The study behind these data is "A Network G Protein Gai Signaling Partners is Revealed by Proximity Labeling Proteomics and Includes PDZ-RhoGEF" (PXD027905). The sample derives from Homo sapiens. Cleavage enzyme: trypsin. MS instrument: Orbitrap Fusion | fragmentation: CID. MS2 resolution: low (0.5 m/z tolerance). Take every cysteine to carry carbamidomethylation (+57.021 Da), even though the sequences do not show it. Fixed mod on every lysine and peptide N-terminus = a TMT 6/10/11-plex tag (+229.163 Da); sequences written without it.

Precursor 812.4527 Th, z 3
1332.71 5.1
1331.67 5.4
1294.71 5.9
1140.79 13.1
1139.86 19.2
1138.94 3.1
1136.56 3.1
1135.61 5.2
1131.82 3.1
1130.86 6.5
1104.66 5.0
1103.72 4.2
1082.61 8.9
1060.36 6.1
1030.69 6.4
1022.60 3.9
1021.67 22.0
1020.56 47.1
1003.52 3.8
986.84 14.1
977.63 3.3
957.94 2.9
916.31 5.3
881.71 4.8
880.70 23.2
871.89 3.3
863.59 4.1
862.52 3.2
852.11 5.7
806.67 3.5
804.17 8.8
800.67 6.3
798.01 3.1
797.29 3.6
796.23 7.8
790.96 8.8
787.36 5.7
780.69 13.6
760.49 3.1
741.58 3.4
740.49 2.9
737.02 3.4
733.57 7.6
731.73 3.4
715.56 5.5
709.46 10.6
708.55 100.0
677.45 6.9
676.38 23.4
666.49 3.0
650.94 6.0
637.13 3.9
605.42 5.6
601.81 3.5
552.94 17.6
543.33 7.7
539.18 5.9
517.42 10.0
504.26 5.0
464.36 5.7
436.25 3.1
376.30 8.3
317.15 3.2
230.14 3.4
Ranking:
#1 SFPDKAPVN(+0.98)GTEQTQK, probability 0.98
Mods: deamidation on N9; Monoisotopic mass: 2434.3312 Da; Mass error: +2.1 ppm; From protein: Tight junction protein 1 (TJP1, Q07157); Position in protein: 1503-1518; Taxon: Homo sapiens; Residues the ladder does not order: P3-D4, P7-V8
Ions assigned:
1332.71 5.1 "y10+i"
1331.67 5.4 "y10"
1294.71 5.9 "?"
1140.79 13.1 "?"
1139.86 19.2 "?"
1138.94 3.1 "?"
1136.56 3.1 "y8+i"
1135.61 5.2 "y8"
1131.82 3.1 "?"
1130.86 6.5 "?"
1104.66 5.0 "b6"
1103.72 4.2 "?"
1082.61 8.9 "?"
1060.36 6.1 "y15^2"
1030.69 6.4 "b15^2"
1022.60 3.9 "?"
1021.67 22.0 "y7+i"
1020.56 47.1 "y7"
1003.52 3.8 "y7-17"
986.84 14.1 "y14^2"
977.63 3.3 "?"
957.94 2.9 "?"
916.31 5.3 "?"
881.71 4.8 "?"
880.70 23.2 "y12^2"
871.89 3.3 "?"
863.59 4.1 "?"
862.52 3.2 "y5"
852.11 5.7 "b12^2"
806.67 3.5 "?"
804.17 8.8 "?"
800.67 6.3 "?"
798.01 3.1 "?"
797.29 3.6 "?"
796.23 7.8 "?"
790.96 8.8 "?"
787.36 5.7 "b11^2"
780.69 13.6 "?"
760.49 3.1 "?"
741.58 3.4 "?"
740.49 2.9 "?"
737.02 3.4 "b10^2"
733.57 7.6 "y4"
731.73 3.4 "?"
715.56 5.5 "?"
709.46 10.6 "?"
708.55 100.0 "b9^2"
677.45 6.9 "b4+i"
676.38 23.4 "b4"
666.49 3.0 "y10^2"
650.94 6.0 "b8^2"
637.13 3.9 "?"
605.42 5.6 "y3"
601.81 3.5 "?"
552.94 17.6 "b6^2"
543.33 7.7 "b3-18"
539.18 5.9 "?"
517.42 10.0 "b5^2"
504.26 5.0 "y2"
464.36 5.7 "b2"
436.25 3.1 "a2"
376.30 8.3 "y1"
317.15 3.2 "b1"
230.14 3.4 "?"